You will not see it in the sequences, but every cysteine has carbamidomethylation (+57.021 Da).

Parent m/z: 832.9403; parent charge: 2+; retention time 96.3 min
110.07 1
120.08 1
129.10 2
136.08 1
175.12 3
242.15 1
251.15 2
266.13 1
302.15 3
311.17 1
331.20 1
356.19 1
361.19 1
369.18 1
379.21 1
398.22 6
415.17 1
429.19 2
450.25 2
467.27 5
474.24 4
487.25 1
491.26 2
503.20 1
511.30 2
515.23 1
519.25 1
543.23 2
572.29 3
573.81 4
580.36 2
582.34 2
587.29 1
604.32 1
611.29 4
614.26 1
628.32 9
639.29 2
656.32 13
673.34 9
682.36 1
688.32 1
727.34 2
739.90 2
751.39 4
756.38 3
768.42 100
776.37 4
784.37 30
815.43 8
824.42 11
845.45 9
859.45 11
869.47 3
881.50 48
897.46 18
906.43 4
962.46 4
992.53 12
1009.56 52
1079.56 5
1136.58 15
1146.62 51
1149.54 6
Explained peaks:
302.15 y2 +PW
572.29 y4 +NR
768.42 y6 +PV
881.50 y7 +I
1009.56 y8 +Q
1146.62 y9 +H
573.81 y9^2+
242.15 b3 +LGA
356.19 b4 +N
656.32 b6 +YH
784.37 b7 +Q
897.46 b8 +I
604.32 b11^2+ +PVN
682.36 b12^2+ +R
751.39 y6-NH3
992.53 y8-NH3
639.29 b6-NH3
628.32 a6
756.38 a7
869.47 a8
824.42 precursor-NH3^2+
266.13 internal-HQ
311.17 internal-PVN
379.21 internal-HQI
415.17 internal-NYH
429.19 internal-YHQ
467.27 internal-PVNR
543.23 internal-NYHQ
110.07 imm. H
136.08 imm. Y
Proposed peptide: LGANYHQIPVNRPW
Match confidence: high, 99%
Intensity explained: 76% | Backbone bonds with an ion: 9 of 13 | From protein: Peroxisomal catalase (Q9XZD5) | Residues: 355-368 | Taxon: Toxoplasma gondii | Neutral mass: 1663.866 Da | Stretches of unproven order: L1-A3, P9-V10, P13-W14

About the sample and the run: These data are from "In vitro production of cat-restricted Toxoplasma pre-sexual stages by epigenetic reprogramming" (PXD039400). The study's record names Homo sapiens and Toxoplasma gondii RH. Conditions of this sample: strain: RH AP2XII-1 mAID / AP2XI-2 mAID; material: infected human foreskin fibroblast cells; genotype: AP2XII-1 and AP2XI-2 conditional double knockdown (auxin-inducible degron); treatment: indole-3-acetic acid (AP2 depletion); time: 48 h; medium: DMEM with 10% fetal bovine serum. Proteins were subjected to digestion with trypsin. The instrument used was Q Exactive HF.